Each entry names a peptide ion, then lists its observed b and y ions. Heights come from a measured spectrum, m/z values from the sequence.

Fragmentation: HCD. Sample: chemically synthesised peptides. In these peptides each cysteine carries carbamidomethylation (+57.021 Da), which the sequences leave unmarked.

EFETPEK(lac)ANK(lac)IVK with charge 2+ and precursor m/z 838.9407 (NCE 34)
peak_mz = 147.113 | i = 30 | label = y1
peak_mz = 246.181 | i = 18 | label = y2
peak_mz = 277.118 | i = 29 | label = b2
peak_mz = 359.265 | i = 6 | label = y3
peak_mz = 406.161 | i = 15 | label = b3
peak_mz = 559.381 | i = 16 | label = y4
peak_mz = 585.840 | i = 45 | label = y9^2
peak_mz = 636.364 | i = 6 | label = y10^2
peak_mz = 673.424 | i = 17 | label = y5
peak_mz = 744.461 | i = 30 | label = y6
peak_mz = 944.578 | i = 26 | label = y7
peak_mz = 1073.620 | i = 14 | label = y8
peak_mz = 1170.673 | i = 100 | label = y9
peak_mz = 1271.721 | i = 21 | label = y10
peak_mz = 1400.763 | i = 6 | label = y11

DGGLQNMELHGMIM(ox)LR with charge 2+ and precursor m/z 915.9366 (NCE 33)
peak_mz = 173.056 | i = 12 | label = b2
peak_mz = 175.119 | i = 70 | label = y1
peak_mz = 230.077 | i = 100 | label = b3
peak_mz = 288.203 | i = 15 | label = y2
peak_mz = 343.161 | i = 47 | label = b4
peak_mz = 435.238 | i = 12 | label = y3
peak_mz = 471.220 | i = 16 | label = b5
peak_mz = 548.323 | i = 12 | label = y4
peak_mz = 585.263 | i = 11 | label = b6
peak_mz = 716.303 | i = 16 | label = b7
peak_mz = 736.384 | i = 68 | label = y6
peak_mz = 744.860 | i = 9 | label = y12^2
peak_mz = 845.346 | i = 9 | label = b8
peak_mz = 858.423 | i = 7 | label = y15^2
peak_mz = 873.443 | i = 76 | label = y7
peak_mz = 986.527 | i = 33 | label = y8
peak_mz = 1095.489 | i = 10 | label = b10
peak_mz = 1115.570 | i = 33 | label = y9
peak_mz = 1246.610 | i = 23 | label = y10
peak_mz = 1360.653 | i = 24 | label = y11
peak_mz = 1488.712 | i = 13 | label = y12

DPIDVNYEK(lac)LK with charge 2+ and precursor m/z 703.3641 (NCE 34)
peak_mz = 147.113 | i = 19 | label = y1
peak_mz = 213.087 | i = 66 | label = b2
peak_mz = 260.197 | i = 11 | label = y2
peak_mz = 326.171 | i = 45 | label = b3
peak_mz = 441.198 | i = 86 | label = b4
peak_mz = 460.313 | i = 35 | label = y3
peak_mz = 540.266 | i = 11 | label = b5
peak_mz = 589.356 | i = 21 | label = y4
peak_mz = 645.851 | i = 3 | label = y10^2
peak_mz = 752.419 | i = 22 | label = y5
peak_mz = 866.462 | i = 54 | label = y6
peak_mz = 946.415 | i = 2 | label = b8
peak_mz = 965.530 | i = 39 | label = y7
peak_mz = 1080.557 | i = 100 | label = y8
peak_mz = 1193.641 | i = 22 | label = y9

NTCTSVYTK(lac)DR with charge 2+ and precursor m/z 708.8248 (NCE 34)
peak_mz = 175.119 | i = 29 | label = y1
peak_mz = 216.098 | i = 23 | label = b2
peak_mz = 290.146 | i = 8 | label = y2
peak_mz = 377.690 | i = 1 | label = y5^2
peak_mz = 490.262 | i = 14 | label = y3
peak_mz = 591.310 | i = 41 | label = y4
peak_mz = 754.373 | i = 100 | label = y5
peak_mz = 853.441 | i = 39 | label = y6
peak_mz = 940.473 | i = 86 | label = y7
peak_mz = 1041.521 | i = 81 | label = y8
peak_mz = 1242.531 | i = 2 | label = b10

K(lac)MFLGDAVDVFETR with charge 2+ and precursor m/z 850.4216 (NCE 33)
peak_mz = 175.119 | i = 89 | label = y1
peak_mz = 276.167 | i = 70 | label = y2
peak_mz = 332.164 | i = 43 | label = b2
peak_mz = 405.209 | i = 19 | label = y3
peak_mz = 479.232 | i = 61 | label = b3
peak_mz = 526.256 | i = 11 | label = y9^2
peak_mz = 651.346 | i = 29 | label = y5
peak_mz = 763.366 | i = 26 | label = b13^2
peak_mz = 766.373 | i = 10 | label = y6
peak_mz = 936.479 | i = 42 | label = y8
peak_mz = 1051.505 | i = 45 | label = y9
peak_mz = 1108.527 | i = 100 | label = y10
peak_mz = 1221.611 | i = 56 | label = y11
peak_mz = 1368.679 | i = 67 | label = y12
peak_mz = 1499.720 | i = 16 | label = y13

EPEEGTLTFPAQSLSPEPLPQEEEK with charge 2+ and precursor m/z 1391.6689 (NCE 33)
peak_mz = 227.103 | i = 21 | label = b2
peak_mz = 356.145 | i = 19 | label = b3
peak_mz = 534.241 | i = 20 | label = y4
peak_mz = 759.352 | i = 100 | label = y6
peak_mz = 969.489 | i = 24 | label = y8
peak_mz = 1195.584 | i = 29 | label = y10

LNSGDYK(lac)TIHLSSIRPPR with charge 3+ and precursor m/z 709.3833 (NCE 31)
peak_mz = 175.119 | i = 69 | label = y1
peak_mz = 228.134 | i = 100 | label = b2
peak_mz = 272.172 | i = 11 | label = y2
peak_mz = 315.166 | i = 14 | label = b3
peak_mz = 363.224 | i = 6 | label = y6^2
peak_mz = 369.224 | i = 20 | label = y3
peak_mz = 372.188 | i = 4 | label = b4
peak_mz = 406.741 | i = 9 | label = y7^2
peak_mz = 463.283 | i = 6 | label = y8^2
peak_mz = 476.225 | i = 2 | label = b8^2
peak_mz = 487.215 | i = 1 | label = b5
peak_mz = 531.812 | i = 21 | label = y9^2
peak_mz = 588.354 | i = 21 | label = y10^2
peak_mz = 601.296 | i = 4 | label = b10^2
peak_mz = 638.878 | i = 54 | label = y11^2
peak_mz = 650.278 | i = 1 | label = b6
peak_mz = 725.442 | i = 2 | label = y6
peak_mz = 738.936 | i = 44 | label = y12^2
peak_mz = 812.474 | i = 6 | label = y7
peak_mz = 820.468 | i = 78 | label = y13^2
peak_mz = 850.394 | i = 3 | label = b7
peak_mz = 877.981 | i = 26 | label = y14^2
peak_mz = 906.492 | i = 67 | label = y15^2
peak_mz = 925.558 | i = 4 | label = y8
peak_mz = 950.008 | i = 94 | label = y16^2
peak_mz = 951.442 | i = 5 | label = b8
peak_mz = 976.515 | i = 1 | label = b17^2
peak_mz = 1007.029 | i = 32 | label = y17^2
peak_mz = 1062.617 | i = 9 | label = y9
peak_mz = 1064.526 | i = 3 | label = b9
peak_mz = 1201.585 | i = 1 | label = b10
peak_mz = 1276.748 | i = 1 | label = y11
peak_mz = 1314.669 | i = 2 | label = b11

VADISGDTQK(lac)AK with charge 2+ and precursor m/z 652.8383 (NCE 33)
peak_mz = 147.113 | i = 4 | label = y1
peak_mz = 171.113 | i = 22 | label = b2
peak_mz = 218.150 | i = 4 | label = y2
peak_mz = 286.140 | i = 72 | label = b3
peak_mz = 381.703 | i = 1 | label = y6^2
peak_mz = 399.224 | i = 2 | label = b4
peak_mz = 410.214 | i = 1 | label = y7^2
peak_mz = 418.266 | i = 14 | label = y3
peak_mz = 453.730 | i = 1 | label = y8^2
peak_mz = 486.256 | i = 2 | label = b5
peak_mz = 510.272 | i = 1 | label = y9^2
peak_mz = 543.277 | i = 1 | label = b6
peak_mz = 546.325 | i = 4 | label = y4
peak_mz = 567.786 | i = 1 | label = y10^2
peak_mz = 647.372 | i = 18 | label = y5
peak_mz = 658.304 | i = 1 | label = b7
peak_mz = 759.352 | i = 1 | label = b8
peak_mz = 762.399 | i = 7 | label = y6
peak_mz = 819.421 | i = 38 | label = y7
peak_mz = 887.411 | i = 1 | label = b9
peak_mz = 906.453 | i = 100 | label = y8
peak_mz = 1019.537 | i = 16 | label = y9
peak_mz = 1087.527 | i = 1 | label = b10
peak_mz = 1134.564 | i = 28 | label = y10
peak_mz = 1205.601 | i = 10 | label = y11

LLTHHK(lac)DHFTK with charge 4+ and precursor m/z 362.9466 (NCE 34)
peak_mz = 147.113 | i = 100 | label = y1
peak_mz = 227.175 | i = 13 | label = b2
peak_mz = 248.160 | i = 96 | label = y2
peak_mz = 266.648 | i = 16 | label = y4^2
peak_mz = 374.521 | i = 44 | label = y8^3
peak_mz = 395.229 | i = 63 | label = y3
peak_mz = 408.204 | i = 10 | label = y9^3
peak_mz = 424.219 | i = 6 | label = y6^2
peak_mz = 492.749 | i = 77 | label = y7^2
peak_mz = 532.288 | i = 45 | label = y4
peak_mz = 561.278 | i = 25 | label = y8^2
peak_mz = 611.802 | i = 16 | label = y9^2
peak_mz = 647.315 | i = 35 | label = y5
peak_mz = 847.431 | i = 47 | label = y6
peak_mz = 984.490 | i = 53 | label = y7

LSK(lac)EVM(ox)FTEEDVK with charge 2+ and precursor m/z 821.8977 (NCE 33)
peak_mz = 147.113 | i = 61 | label = y1
peak_mz = 201.123 | i = 35 | label = b2
peak_mz = 246.181 | i = 66 | label = y2
peak_mz = 361.208 | i = 26 | label = y3
peak_mz = 401.239 | i = 35 | label = b3
peak_mz = 490.251 | i = 26 | label = y4
peak_mz = 530.282 | i = 19 | label = b4
peak_mz = 619.293 | i = 29 | label = y5
peak_mz = 629.350 | i = 12 | label = b5
peak_mz = 720.341 | i = 56 | label = y6
peak_mz = 721.840 | i = 16 | label = y11^2
peak_mz = 867.409 | i = 100 | label = y7
peak_mz = 1014.445 | i = 98 | label = y8
peak_mz = 1113.513 | i = 73 | label = y9
peak_mz = 1242.556 | i = 76 | label = y10